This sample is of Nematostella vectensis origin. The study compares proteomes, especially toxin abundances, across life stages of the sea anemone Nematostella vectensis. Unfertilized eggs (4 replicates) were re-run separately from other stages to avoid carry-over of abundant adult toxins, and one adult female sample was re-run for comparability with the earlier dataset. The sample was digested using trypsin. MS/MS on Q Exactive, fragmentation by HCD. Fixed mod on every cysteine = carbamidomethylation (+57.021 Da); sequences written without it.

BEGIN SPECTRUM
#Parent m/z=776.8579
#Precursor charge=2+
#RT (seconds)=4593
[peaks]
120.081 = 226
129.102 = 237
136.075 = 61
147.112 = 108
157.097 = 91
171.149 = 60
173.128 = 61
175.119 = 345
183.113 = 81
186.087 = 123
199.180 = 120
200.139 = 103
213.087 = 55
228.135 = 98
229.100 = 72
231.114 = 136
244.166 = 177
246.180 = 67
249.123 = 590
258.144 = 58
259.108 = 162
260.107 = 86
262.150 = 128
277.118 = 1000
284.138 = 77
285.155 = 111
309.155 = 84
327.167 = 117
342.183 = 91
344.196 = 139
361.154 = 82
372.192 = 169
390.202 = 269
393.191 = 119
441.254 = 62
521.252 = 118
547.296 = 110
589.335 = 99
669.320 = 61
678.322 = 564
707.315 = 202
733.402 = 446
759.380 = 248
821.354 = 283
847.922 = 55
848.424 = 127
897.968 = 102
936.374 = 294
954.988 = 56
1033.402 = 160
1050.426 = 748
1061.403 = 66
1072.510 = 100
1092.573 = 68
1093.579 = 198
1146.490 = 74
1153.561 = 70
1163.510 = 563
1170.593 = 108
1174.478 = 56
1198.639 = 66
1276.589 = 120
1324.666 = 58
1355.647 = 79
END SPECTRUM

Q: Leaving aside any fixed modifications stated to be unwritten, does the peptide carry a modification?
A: No modification to report.

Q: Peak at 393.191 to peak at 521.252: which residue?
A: Taking the difference yields 128.061, in agreement with glutamine (Q), residue mass 128.059.

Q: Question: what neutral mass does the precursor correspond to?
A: 1551.701 Da. Working: subtract the proton mass 1.00728 from the m/z, then multiply by 2.

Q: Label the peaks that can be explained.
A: 277.118 b(2), 1050.426 y(9), 249.123 a(2), 1163.510 y(10), 175.119 y(1), 936.374 y(8), 821.354 y(7), 390.202 b(3), 120.081 imm. F, 707.315 y(6), 372.192 b(3)-18, 259.108 b(2)-18, 1033.402 y(9)-17, 262.150 y(2), 1276.589 y(11), 393.191 y(3), 521.252 y(4), 200.139 internal LN-28, 228.135 internal LN, 260.107 internal QM, 1146.490 y(10)-17

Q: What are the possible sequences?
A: EFILNDNGEQMSR - confident, 99%

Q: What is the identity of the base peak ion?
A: The identity of the m/z 277.118 peak is b(2): the first 2 residues (EF), charge 1+.